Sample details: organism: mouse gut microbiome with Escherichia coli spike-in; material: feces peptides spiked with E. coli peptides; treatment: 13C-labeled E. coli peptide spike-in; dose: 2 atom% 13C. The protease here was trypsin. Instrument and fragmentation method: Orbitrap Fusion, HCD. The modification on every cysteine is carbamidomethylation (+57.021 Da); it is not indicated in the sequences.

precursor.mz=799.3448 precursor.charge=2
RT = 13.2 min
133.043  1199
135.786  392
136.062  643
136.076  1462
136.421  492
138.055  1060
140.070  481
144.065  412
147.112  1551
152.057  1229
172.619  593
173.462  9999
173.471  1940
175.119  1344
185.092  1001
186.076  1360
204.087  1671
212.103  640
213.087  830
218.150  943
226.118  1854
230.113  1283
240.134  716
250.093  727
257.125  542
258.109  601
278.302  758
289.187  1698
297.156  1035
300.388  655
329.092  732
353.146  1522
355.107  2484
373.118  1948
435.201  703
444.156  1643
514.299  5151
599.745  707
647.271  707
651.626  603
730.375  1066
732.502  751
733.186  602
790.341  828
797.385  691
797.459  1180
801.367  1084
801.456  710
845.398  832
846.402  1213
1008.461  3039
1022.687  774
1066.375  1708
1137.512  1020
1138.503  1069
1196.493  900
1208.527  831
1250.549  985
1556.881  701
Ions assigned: 147.11: y(1), 218.15: y(2), 289.19: y(3), 514.30: y(5), 730.38: y(7), 845.40: y(8), 1008.46: y(9), 1137.51: y(10), 230.11: b(2), 212.10: b(2)-H2O, 213.09: b(2)-NH3, 373.12: b(3)-NH3, 444.16: b(4)-NH3, 1066.38: b(9)-H2O, 790.34: precursor-H2O++, 297.16: int(PQA), 133.04: imm. C(cam), 136.08: imm. Y
Leading candidate: QTCAEYDTDPQAAK
Confidence: confident
Chemical formula: C65H100N18O27S | Calculated mass: 1596.6726 Da | Mass error: +1.5 ppm | Bonds covered: 9 of 13 | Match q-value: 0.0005 | Observed mass: 1596.675 Da | Specificity: one end was not made by the enzyme